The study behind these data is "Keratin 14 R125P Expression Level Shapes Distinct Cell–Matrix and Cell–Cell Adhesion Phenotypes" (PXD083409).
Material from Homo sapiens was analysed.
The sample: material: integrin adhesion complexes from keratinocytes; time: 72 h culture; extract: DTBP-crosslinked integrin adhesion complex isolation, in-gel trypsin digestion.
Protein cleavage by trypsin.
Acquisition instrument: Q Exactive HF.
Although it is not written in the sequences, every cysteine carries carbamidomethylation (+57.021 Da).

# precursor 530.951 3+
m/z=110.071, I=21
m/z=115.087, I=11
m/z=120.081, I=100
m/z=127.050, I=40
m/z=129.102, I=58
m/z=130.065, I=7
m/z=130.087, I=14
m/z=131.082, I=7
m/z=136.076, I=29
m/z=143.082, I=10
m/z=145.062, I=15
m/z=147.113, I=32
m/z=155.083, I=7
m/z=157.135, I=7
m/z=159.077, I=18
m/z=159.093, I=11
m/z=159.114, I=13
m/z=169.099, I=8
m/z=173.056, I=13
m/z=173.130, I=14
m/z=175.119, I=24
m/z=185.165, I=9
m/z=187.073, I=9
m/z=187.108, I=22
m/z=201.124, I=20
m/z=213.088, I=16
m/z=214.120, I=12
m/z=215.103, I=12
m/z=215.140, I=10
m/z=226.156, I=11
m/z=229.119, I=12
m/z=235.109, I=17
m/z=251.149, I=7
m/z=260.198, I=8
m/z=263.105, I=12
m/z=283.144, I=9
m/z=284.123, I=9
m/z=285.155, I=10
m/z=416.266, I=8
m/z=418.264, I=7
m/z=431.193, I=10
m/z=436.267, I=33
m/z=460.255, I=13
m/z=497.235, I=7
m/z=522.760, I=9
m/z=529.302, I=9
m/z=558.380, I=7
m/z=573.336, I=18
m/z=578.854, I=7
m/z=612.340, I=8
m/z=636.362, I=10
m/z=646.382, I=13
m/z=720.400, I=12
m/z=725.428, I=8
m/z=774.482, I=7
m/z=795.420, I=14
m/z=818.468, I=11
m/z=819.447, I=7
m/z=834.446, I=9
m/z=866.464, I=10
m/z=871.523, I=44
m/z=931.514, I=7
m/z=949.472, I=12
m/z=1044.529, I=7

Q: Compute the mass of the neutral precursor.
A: The expression (m/z − 1.00728) × 3 evaluates to 1589.831 Da.

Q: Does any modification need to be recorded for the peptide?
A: No reportable modification.

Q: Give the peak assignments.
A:
147.113	y1 +K
260.198	y2 +L
418.264	y4 +GT
646.382	y6 +VE
774.482	y7 +K
871.523	y8 +P
436.267	y8++
578.854	y11++ +VSV
636.362	y12++ +D
173.056	b2 +GD
1044.529	b10
129.102	y1-H2O
130.087	y1-NH3
201.124	y4-NH3++
529.302	y5-H2O
145.062	a2
612.340	int. PKVEGT
120.081	imm(F)

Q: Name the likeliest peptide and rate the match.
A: GDFDVSVPKVEGTLK - 0.99

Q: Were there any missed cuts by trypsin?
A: Cleavage did not occur after K9; the total is 1.